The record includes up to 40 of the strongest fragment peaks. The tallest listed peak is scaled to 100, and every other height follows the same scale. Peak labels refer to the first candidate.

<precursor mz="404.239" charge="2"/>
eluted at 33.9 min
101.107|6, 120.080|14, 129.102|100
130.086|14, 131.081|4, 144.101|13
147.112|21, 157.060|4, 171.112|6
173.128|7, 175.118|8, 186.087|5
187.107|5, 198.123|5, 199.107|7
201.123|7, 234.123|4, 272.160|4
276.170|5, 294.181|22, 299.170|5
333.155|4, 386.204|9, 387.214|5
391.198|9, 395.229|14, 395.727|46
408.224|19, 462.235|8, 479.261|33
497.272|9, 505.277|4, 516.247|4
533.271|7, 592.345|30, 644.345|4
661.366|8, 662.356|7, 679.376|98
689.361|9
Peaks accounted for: 129.102 (y1-H2O), 679.376 (y6), 395.727 (precursor-NH3^2), 479.261 (y4), 592.345 (y5), 294.181 (y2), 147.112 (y1), 408.224 (y3), 395.229 (precursor-H2O^2), 130.086 (y1-NH3), 120.080 (Imm-F), 497.272 (b5-NH3), 386.204 (internal SIAN), 391.198 (y3-NH3), 462.235 (y4-NH3), 661.366 (b6), 199.107 (b2-NH3), 173.128 (internal SI-CO), 662.356 (y6-NH3), 201.123 (internal SI), 101.107 (a1), 186.087 (internal AN), 299.170 (internal IAN), 276.170 (y2-H2O), 198.123 (b2-H2O), 644.345 (b6-NH3), 272.160 (internal SIA), 333.155 (internal ANF)
Call: KSIANFK [99%]
Theoretical neutral mass: 806.4650 Da
Intensity explained: 88%
Bonds covered: 6 of 6
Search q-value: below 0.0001
Source protein: Large ribosomal subunit protein uL5 (rplE, A0A3E2V9M2)
Location: 72-78
Species: Enterocloster citroniae
Residues whose order the peaks leave open: none

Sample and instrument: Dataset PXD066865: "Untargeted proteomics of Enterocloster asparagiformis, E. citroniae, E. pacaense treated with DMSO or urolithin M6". The sample: material: cell lysate; treatment: vehicle (DMSO); time: 4 h. Proteins were proteolysed with trypsin. The mass spectrometer was Orbitrap Fusion.